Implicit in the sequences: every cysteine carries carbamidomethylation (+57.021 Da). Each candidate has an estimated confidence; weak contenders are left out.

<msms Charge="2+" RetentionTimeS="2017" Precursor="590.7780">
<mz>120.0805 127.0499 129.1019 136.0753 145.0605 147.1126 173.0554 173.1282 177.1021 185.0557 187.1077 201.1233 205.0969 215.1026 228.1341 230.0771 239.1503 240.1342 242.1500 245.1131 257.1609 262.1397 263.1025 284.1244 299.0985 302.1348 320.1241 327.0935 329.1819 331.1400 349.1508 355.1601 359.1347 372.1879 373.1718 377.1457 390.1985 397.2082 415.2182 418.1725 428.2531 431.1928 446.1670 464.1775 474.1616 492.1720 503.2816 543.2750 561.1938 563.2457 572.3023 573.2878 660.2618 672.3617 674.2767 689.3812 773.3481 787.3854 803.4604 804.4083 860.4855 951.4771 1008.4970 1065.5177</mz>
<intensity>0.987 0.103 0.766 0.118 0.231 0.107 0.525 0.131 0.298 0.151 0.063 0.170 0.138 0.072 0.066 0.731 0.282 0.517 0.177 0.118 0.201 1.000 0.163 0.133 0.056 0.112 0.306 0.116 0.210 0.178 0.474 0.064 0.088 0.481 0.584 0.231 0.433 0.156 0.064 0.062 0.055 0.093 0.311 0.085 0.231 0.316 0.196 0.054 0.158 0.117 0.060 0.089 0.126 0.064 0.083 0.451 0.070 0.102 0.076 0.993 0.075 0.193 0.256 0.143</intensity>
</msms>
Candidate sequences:
#1 N(+0.98)GGFDVSIQKD	0.99
Modifications: deamidation on N1; Share of listed intensity explained: 76%; Neutral mass: 1179.541 Da
Identified fragments:
262.1397,y2
390.1985,y3
503.2816,y4
689.3812,y6
804.4083,y7
951.4771,y8
1008.4970,y9
1065.5177,y10
173.0554,b2
230.0771,b3
377.1457,b4
492.1720,b5
245.1131,y2-NH3
372.1879,y3-H2O
373.1718,y3-NH3
572.3023,y5-H2O
573.2878,y5-NH3
672.3617,y6-NH3
787.3854,y7-NH3
359.1347,b4-H2O
474.1616,b5-H2O
660.2618,b7-H2O
773.3481,b8-H2O
145.0605,a2
349.1508,a4
464.1775,a5
173.1282,internal-SI-CO
177.1021,internal-GF-CO
187.1077,internal-VS
201.1233,internal-SI
205.0969,internal-GF
215.1026,internal-DV
242.1500,internal-IQ
257.1609,internal-QK
263.1025,internal-FD
284.1244,internal-DVS-H2O
302.1348,internal-DVS
320.1241,internal-GFD
329.1819,internal-SIQ
415.2182,internal-DVSI
428.2531,internal-VSIQ
120.0805,imm(F)

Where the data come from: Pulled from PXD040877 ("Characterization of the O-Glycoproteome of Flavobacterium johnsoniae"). Derived from Flavobacterium johnsoniae UW101. The sample: strain: UW101; extract: SDS-PAGE gel bands, trypsin digest. For digestion, trypsin was used. Acquired on Orbitrap Fusion Lumos.